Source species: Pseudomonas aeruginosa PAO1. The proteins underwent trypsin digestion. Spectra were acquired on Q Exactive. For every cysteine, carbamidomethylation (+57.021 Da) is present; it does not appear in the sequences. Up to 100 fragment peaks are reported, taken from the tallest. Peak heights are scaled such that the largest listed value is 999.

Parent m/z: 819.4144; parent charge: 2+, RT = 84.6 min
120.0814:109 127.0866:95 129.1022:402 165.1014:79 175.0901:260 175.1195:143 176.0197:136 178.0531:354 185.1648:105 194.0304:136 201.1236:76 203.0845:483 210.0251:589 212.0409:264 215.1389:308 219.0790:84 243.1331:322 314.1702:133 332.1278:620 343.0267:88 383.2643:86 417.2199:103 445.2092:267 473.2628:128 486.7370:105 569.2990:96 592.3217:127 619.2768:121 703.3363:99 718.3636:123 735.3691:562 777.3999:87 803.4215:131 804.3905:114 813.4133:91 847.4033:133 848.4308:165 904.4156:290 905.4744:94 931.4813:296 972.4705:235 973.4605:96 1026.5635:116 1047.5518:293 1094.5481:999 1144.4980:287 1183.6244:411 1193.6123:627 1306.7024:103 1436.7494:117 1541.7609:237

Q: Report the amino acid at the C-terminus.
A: The residue is arginine (R).

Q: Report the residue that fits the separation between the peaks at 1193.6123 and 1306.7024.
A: Measured gap 113.0901 versus residue mass 113.0841: a match to leucine or isoleucine (L/I).

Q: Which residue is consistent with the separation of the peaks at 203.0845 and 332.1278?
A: They sit 129.0433 apart, and that matches glutamate (E) (residue mass 129.0426).

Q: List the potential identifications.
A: AMEIVYQEEELKR
Certainty: very high, 99%

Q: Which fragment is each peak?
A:
| m/z | ion |
|---|---|
| 1094.55 | y8 |
| 1193.61 | y9 |
| 332.13 | b3 |
| 203.08 | b2 |
| 931.48 | y7 |
| 445.21 | b4 |
| 175.09 | a2 |
| 175.12 | y1 |
| 803.42 | y6 |
| 718.36 | y11 2+ |
| 1306.70 | y10 |

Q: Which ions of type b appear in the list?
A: b2, b3 and b4.

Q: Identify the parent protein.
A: Carbamoyl phosphate synthase large chain (carB, P38100), residues 723 to 735.

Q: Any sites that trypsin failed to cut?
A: It contains 1, located after K12.

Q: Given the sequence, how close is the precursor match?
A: The calculated m/z equals 819.4138; accordingly, the error equals +0.7 ppm.